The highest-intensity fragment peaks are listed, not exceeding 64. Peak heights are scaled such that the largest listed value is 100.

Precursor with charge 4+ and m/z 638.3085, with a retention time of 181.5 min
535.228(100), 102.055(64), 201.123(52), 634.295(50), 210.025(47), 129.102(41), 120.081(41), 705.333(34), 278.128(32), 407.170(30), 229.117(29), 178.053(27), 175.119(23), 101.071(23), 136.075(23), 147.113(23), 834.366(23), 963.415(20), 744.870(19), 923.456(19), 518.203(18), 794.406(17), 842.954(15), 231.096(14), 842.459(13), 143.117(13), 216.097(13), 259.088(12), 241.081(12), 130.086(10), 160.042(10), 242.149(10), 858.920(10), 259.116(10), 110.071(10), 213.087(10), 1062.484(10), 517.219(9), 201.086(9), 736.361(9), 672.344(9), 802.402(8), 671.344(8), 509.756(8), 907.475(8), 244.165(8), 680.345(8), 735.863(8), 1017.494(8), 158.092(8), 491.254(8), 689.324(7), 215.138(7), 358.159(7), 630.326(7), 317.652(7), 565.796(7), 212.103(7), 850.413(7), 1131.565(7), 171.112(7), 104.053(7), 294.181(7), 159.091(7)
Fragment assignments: 175.12 = y1; 278.13 = y2; 407.17 = y3; 535.23 = y4; 634.30 = y5; 317.65 = y5^2; 705.33 = y6; 834.37 = y7; 963.42 = y8; 1062.48 = y9; 129.10 = b2^2; 130.09 = b3^3; 689.32 = b6; 802.40 = b7; 1017.49 = b9; 565.80 = b10^2; 680.35 = b12^2; 744.87 = b13^2; 794.41 = b14^2; 858.92 = b15^2; 923.46 = b16^2; 158.09 = y1-17; 517.22 = y4-18; 518.20 = y4-17; 259.12 = y4-18^2; 671.34 = b12-18^2; 735.86 = b13-18^2; 736.36 = b13-17^2; 850.41 = b15-17^2; 143.12 = internal AV-28; 171.11 = internal AV; 201.09 = internal EA; 201.12 = internal LS; 213.09 = internal TE-18; 216.10 = internal SQ; 229.12 = internal DL; 231.10 = internal TE; 242.15 = internal QL; 358.16 = internal EVE; 101.07 = immonium Q; 102.06 = immonium E; 104.05 = immonium M
Proposed peptide: KKMDADLSQLQTEVEEAVQECR, 99%
PTMs: none; Cleavages seen: 16 of 21; Neutral mass: 2549.205 Da; Order taken from the database: D4-D6, S8-Q9, Q11-T12

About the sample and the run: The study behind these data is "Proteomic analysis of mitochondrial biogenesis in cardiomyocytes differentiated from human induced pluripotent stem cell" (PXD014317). Species in the dataset: Homo sapiens and Mus musculus. Conditions of this sample: material: heart; time: neonatal (postnatal day 1); extract: mitochondria-enriched protein extract. Protein digestion was performed with trypsin. The mass spectrometer was Q Exactive.